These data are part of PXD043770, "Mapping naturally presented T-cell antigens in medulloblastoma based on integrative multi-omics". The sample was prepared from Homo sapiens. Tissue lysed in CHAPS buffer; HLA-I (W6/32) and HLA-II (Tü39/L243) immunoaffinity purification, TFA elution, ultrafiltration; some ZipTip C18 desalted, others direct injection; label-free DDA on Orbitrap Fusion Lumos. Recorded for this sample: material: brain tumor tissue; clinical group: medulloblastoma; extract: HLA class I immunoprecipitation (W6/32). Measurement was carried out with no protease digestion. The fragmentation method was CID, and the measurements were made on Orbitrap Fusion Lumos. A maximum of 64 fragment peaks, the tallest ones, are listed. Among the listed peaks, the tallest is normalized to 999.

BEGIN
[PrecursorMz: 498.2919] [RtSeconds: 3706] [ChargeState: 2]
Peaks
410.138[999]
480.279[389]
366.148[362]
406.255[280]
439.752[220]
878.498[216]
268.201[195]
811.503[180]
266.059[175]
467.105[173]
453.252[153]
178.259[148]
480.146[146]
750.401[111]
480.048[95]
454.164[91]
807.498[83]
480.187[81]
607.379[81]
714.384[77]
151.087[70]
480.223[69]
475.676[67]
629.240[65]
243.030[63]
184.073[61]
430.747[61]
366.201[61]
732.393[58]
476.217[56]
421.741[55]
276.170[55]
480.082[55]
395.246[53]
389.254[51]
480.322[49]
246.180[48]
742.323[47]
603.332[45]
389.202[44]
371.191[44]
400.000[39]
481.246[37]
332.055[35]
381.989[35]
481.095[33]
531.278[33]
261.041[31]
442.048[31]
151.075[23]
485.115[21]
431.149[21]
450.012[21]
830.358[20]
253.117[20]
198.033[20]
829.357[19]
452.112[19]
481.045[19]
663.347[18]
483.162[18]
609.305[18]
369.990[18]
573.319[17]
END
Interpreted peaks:
246.180  y2
371.191  b4-H2O
389.202  b4
395.246  y7-H2O++
430.747  b8-H2O++
439.752  b8++
603.332  b6
607.379  y5
732.393  b7-H2O
750.401  b7
807.498  y7
878.498  b8
First choice: STTVTLFKV
Probability correct: 99%
Other possibilities: none close
PTMs: none
Calculated mass: 994.5699 Da
Precursor error: -0.7 ppm
Cleavages seen: 5 of 8
Protein: Immunoglobulin heavy constant mu (IGHM, P01871)
Residues: 465-473
Taxon: Homo sapiens
Order not fixed by the main ion series: S1-T2, T3-V4, T5-L6